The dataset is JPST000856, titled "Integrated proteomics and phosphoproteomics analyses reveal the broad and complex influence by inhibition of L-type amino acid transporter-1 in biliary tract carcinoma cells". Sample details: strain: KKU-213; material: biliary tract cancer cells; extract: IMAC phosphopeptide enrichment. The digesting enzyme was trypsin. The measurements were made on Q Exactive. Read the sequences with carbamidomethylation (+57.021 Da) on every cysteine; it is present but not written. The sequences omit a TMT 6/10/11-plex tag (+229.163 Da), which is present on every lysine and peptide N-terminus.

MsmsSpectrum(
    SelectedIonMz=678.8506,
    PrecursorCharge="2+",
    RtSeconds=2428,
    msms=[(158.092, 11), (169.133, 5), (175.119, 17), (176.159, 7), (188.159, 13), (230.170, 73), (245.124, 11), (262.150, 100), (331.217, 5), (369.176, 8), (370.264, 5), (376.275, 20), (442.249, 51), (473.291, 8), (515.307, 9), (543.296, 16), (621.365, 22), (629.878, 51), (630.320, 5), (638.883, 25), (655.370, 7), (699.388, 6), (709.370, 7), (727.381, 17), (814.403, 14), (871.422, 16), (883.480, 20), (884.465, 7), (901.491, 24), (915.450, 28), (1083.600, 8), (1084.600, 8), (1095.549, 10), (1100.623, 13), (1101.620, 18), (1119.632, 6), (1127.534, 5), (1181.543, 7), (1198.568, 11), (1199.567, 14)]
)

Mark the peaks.
y1 at 175.12, y2 at 262.15, y6 at 630.32, y8 at 814.40, y9 at 915.45, b2 at 442.25, b3 at 543.30, b5 at 727.38, b9 at 1095.55, y1-NH3 at 158.09, y2-NH3 at 245.12, b5-H2O at 709.37, a5 at 699.39, internal PVGD at 369.18, intact tag at 230.17

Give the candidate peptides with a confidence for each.
  PDTPSPVGDSR (prob. 0.99)

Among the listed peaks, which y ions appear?
y1, y2, y6, y8 and y9.

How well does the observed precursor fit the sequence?
The computed m/z is 678.8515; the error is therefore -1.3 ppm.